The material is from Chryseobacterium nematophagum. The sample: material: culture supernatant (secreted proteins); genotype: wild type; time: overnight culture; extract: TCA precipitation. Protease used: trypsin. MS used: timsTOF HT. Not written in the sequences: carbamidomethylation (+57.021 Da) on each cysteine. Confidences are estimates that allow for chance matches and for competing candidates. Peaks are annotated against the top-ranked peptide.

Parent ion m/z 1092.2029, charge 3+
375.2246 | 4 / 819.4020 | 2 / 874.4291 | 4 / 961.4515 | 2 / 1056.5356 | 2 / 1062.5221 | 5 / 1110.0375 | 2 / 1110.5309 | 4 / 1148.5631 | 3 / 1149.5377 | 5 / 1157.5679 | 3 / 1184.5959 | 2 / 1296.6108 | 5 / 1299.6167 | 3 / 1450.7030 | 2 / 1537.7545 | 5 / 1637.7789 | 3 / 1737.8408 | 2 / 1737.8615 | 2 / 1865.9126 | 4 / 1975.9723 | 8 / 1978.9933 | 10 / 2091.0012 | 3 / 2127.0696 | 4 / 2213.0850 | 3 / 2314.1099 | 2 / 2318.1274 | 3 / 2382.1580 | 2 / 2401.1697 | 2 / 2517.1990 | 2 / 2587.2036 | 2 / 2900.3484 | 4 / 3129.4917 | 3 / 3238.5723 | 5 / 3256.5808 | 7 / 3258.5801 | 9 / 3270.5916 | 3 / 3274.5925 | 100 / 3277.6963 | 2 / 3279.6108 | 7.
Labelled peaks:
y3: 375.2246
y8: 874.4291
y9: 961.4515
b9: 1056.5356
y10: 1062.5221
y22^2: 1110.0375
y22^2+i: 1110.5309
b22-18^2: 1148.5631
y11: 1149.5377
b22^2: 1157.5679
b11: 1184.5959
y12: 1296.6108
b12: 1299.6167
b28^2: 1450.7030
y14: 1537.7545
b17: 1737.8408
b18: 1865.9126
y19: 1975.9723
b19: 1978.9933
y20: 2091.0012
b21: 2213.0850
b22: 2314.1099
y23: 2318.1274
b23: 2401.1697
b28: 2900.3484
y30-17: 3129.4917
precursor: 3274.5925
ID: KYTISSYNVGADPANGVQIFSTSDGNNVEVK (prob. 90%)
Calculated monoisotopic mass: 3273.5790 Da
Precursor error: +2.4 ppm
Share of listed intensity explained: 80%
Cleavages seen: 12 of 30
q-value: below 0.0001
Protein's organism: Chryseobacterium nematophagum
Measured neutral mass: 3273.587 Da
Order not shown by the fragments: K1-N8, G10-A11, P13-V17, D24-V28, E29-K31